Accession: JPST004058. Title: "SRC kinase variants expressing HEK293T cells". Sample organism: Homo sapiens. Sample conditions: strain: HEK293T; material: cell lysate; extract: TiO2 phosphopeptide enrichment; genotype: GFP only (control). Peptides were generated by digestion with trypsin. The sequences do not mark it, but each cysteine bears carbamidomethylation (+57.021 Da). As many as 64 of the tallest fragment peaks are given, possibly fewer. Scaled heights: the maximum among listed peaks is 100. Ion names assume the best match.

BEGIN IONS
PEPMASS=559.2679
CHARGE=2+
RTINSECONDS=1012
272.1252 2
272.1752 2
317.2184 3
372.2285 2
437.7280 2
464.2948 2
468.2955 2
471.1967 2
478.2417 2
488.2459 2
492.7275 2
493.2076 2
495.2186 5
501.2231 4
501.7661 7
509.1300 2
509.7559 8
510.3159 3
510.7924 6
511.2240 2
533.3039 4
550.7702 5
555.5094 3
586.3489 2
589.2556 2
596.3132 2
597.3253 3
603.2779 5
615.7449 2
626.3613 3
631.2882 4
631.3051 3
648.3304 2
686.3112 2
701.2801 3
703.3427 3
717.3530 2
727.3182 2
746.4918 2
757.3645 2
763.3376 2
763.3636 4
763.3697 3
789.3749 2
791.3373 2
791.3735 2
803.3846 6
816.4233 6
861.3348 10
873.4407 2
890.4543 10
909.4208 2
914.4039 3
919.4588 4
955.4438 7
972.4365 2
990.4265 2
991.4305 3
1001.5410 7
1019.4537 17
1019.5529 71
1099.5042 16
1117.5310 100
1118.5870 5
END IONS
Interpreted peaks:
317.2184 y3
372.2285 b3
464.2948 y4
495.2186 y8++
533.3039 y5-H3PO4
631.2882 y5
648.3304 y6-H3PO4
703.3427 b6-H3PO4
763.3636 y7-H3PO4
816.4233 b7-H3PO4
861.3348 y7
873.4407 b8-H3PO4
914.4039 b7
1117.5310 prec
Matches:
- KKDDS[+79.9663]FLGK, 90%
Chemical formula: C46H77N12O18P
Theoretical neutral mass: 1116.5216 Da
Precursor mass error: -0.4 ppm
Explained intensity: 37%
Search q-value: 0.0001
From protein: Alpha-parvin (PARVA, Q9NVD7)
Species: Homo sapiens